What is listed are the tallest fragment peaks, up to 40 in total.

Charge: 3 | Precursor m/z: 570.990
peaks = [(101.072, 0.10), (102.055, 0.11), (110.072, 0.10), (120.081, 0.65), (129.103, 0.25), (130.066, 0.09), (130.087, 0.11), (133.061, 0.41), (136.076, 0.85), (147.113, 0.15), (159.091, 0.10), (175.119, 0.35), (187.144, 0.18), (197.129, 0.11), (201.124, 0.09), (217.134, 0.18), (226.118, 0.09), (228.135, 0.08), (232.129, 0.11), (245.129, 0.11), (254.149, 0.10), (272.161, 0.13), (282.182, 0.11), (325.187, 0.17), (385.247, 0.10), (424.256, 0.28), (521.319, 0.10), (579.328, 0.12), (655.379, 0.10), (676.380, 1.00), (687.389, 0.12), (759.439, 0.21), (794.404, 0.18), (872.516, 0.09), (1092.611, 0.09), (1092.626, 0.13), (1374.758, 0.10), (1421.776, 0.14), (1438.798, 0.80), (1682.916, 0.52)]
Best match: KAFALLDLYPQYIR (0.90)
Formula: C83H127N19O20 | Calculated mass: 1709.9505 Da | Share of listed intensity explained: 38% | Backbone bonds with an ion: 5 of 13 | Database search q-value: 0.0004 | From protein: Intraflagellar transport protein 122 homolog (Tb10.70.1660, Q38B65) | Residues: 796-809 | Measured neutral mass: 1709.948 Da | Order taken from the database: K1-D7, Q11-I13
Peak assignments: {"Q immonium": 101.072, "F immonium": 120.081, "Y immonium": 136.076, "y_1": 175.119, "y_4": 579.328, "y_5": 676.380, "b_7": 759.439, "b_8": 872.516}

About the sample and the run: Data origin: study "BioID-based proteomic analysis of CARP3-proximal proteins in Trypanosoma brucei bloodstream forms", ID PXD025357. The sample material stems from Trypanosoma brucei. Experimental condition: material: cells; time: bloodstream form. Protein cleavage by trypsin. Spectra from Q Exactive. Peaks come from MaxQuant's processed lists, in which most multiply charged fragments are given as 1+.